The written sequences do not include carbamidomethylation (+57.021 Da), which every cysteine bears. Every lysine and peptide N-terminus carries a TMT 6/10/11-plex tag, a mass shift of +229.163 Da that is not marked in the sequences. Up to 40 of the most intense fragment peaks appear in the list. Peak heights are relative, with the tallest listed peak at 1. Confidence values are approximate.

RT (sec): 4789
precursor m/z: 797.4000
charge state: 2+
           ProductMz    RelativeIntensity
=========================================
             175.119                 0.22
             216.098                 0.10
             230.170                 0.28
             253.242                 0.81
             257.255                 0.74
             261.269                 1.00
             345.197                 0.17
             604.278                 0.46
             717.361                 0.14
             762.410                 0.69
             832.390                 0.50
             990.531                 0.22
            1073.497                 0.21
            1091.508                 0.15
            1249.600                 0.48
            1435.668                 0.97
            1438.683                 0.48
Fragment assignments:
ion	m/z
y1	175.119
y7	762.410
y9	990.531
y12	1249.600
b1	345.197
b4	604.278
b5	717.361
b6	832.390
b9	1091.508
b9-H2O	1073.497
int SQ	216.098
cleaved tag	230.170
Rank 1: DGSDIDASTISQR
Assignment confidence: almost certain
Precursor mass error: +0.6 ppm
Bond coverage: 6 of 12
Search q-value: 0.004
Observed mass: 1592.785 Da

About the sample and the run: Sample origin: Mytilus galloprovincialis. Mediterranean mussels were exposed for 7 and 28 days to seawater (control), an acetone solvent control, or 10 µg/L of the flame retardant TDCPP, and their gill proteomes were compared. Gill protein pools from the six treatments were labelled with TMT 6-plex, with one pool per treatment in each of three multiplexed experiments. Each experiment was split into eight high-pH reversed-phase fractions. Sample details: run type: fraction series; material: gills; mixed conditions: control, solvent control (acetone) and TDCPP 10 µg/L at 7 and 28 days; extract: high pH reversed-phase peptide fraction; fraction: fraction 1. Digestion: trypsin. Spectra from LTQ Orbitrap Elite.